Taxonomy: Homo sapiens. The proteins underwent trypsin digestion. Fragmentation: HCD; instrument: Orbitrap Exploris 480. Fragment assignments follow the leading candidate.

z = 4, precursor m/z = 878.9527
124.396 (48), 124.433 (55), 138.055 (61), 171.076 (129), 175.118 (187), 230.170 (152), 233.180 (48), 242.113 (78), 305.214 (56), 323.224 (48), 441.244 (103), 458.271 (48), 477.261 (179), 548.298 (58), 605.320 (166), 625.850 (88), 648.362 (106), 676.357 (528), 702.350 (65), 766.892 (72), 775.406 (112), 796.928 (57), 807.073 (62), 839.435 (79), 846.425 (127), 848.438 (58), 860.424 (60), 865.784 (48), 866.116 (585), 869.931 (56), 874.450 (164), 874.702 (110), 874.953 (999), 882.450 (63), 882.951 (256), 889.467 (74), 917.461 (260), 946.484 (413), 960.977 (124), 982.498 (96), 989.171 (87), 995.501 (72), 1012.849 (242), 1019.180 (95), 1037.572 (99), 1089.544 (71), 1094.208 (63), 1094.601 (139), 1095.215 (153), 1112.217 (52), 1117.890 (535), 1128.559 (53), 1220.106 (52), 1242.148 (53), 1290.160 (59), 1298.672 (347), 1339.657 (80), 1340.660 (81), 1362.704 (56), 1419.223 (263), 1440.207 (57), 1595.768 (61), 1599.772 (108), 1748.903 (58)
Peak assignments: none made
Assignment: no peptide assigned
Observed mass: 3511.782 Da